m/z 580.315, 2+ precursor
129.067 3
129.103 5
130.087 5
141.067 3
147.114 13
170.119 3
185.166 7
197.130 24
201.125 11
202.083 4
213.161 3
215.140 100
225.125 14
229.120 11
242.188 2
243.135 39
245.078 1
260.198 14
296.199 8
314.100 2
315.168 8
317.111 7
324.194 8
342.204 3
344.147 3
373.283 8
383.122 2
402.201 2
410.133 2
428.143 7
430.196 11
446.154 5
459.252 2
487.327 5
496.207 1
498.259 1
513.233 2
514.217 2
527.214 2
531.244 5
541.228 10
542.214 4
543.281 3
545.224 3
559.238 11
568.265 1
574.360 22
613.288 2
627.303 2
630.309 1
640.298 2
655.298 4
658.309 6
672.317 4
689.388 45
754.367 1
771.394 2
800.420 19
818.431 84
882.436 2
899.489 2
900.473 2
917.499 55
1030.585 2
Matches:
1. ELVEDSNLLK (confidence 99%)
Explained intensity: 81% | Backbone bonds with an ion: 9 of 9 | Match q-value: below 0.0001 | Source protein: Proteasome activator complex subunit 3 isoform X1 (LOC113498463, A0A7E5W0X8) | Protein positions: 125-134 | Order not shown by the fragments: none
Matched peaks: 147.114 y(1) | 260.198 y(2) | 373.283 y(3) | 487.327 y(4) | 574.360 y(5) | 689.388 y(6) | 818.431 y(7) | 917.499 y(8) | 459.252 y(8)(2+) | 1030.585 y(9) | 243.135 b(2) | 342.204 b(3) | 129.103 y(1)-H2O | 130.087 y(1)-NH3 | 242.188 y(2)-H2O | 800.420 y(7)-H2O | 899.489 y(8)-H2O | 900.473 y(8)-NH3 | 225.125 b(2)-H2O | 324.194 b(3)-H2O | 568.265 b(5)-H2O | 655.298 b(6)-H2O | 215.140 a(2) | 185.166 int LV-CO | 201.125 int VE-CO | 202.083 int SN | 213.161 int LV | 229.120 int VE | 245.078 int ED | 315.168 int SNL | 317.111 int DSN | 344.147 int VED | 430.196 int DSNL | 446.154 int EDSN

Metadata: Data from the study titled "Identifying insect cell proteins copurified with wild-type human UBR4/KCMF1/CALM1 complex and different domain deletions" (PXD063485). The sample under study is from Trichoplusia ni. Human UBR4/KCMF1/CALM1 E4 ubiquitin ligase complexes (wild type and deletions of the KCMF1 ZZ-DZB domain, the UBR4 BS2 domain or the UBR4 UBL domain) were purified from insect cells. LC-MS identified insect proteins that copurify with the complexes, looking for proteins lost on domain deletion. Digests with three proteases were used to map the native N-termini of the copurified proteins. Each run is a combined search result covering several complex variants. Conditions of this sample: strain: High Five cells; material: purified recombinant human UBR4/KCMF1/CALM1 complex with copurified insect proteins; extract: HisTrap affinity and size-exclusion purification. The enzyme used for digestion was trypsin. Instrument and fragmentation method: Orbitrap Exploris 480, HCD.